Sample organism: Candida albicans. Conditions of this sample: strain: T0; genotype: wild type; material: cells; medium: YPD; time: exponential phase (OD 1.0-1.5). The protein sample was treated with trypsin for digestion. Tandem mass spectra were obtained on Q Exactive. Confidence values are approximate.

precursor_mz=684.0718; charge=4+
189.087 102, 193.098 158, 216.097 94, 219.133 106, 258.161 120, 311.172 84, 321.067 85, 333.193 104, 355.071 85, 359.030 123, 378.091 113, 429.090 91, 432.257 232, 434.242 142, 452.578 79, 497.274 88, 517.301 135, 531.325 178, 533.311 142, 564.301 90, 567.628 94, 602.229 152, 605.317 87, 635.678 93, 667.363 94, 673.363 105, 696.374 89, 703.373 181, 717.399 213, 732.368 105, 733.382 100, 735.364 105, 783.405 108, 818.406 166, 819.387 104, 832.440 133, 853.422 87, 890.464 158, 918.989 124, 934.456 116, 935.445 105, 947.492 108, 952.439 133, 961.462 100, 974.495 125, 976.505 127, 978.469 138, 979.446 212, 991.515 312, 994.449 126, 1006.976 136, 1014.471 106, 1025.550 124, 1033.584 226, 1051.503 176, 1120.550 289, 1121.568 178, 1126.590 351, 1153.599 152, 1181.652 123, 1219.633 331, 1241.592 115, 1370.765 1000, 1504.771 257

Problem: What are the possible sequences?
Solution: C[Carbamidomethyl]C[Carbamidomethyl]GYELNFGKGEVVETDNKVTWK (very high)

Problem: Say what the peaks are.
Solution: 321.067 [b2]; 333.193 [y2]; 378.091 [b3]; 434.242 [y3]; 533.311 [y4]; 890.464 [y7]; 918.989 [y16^2+]; 974.495 [y8-17]; 991.515 [y8]; 1120.550 [y9]; 1219.633 [y10]; 1504.771 [y13]